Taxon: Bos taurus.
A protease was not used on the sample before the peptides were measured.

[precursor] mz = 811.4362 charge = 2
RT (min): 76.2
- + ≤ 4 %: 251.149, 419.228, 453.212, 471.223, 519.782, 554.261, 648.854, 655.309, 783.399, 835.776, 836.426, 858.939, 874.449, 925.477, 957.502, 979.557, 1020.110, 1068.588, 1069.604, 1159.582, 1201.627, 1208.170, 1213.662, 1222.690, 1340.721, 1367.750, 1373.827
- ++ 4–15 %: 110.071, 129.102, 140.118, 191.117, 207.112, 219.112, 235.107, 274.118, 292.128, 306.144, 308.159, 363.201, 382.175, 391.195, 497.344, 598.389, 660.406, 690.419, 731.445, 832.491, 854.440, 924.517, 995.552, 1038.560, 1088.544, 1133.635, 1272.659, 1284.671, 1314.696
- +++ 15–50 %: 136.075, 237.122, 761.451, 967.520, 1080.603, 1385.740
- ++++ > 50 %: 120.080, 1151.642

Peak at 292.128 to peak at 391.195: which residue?
The observed gap, 99.067, agrees with the residue mass of valine (V), 99.068.

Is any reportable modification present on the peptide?
No.

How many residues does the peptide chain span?
A total of 15 residues.

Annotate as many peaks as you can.
237.12  y2
308.16  y3
471.22  y4
292.13  b3
391.20  b4
554.26  b5
655.31  b6
783.40  b7
854.44  b8
967.52  b9
1080.60  b10
1151.64  b11
1314.70  b12
1385.74  b13
219.11  y2-H2O
453.21  y4-H2O
1213.66  y11-H2O
274.12  b3-H2O
836.43  b8-H2O
1133.64  b11-H2O
648.85  b12-H2O++
363.20  a4
207.11  internal SF-CO
235.11  internal SF
306.14  internal AYA
382.18  internal YAF
419.23  internal LAYA
120.08  Imm-F
136.08  Imm-Y

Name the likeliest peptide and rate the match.
#1 GSFVYTKALLAYAFA, probability 99%

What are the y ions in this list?
y2, y3 and y4.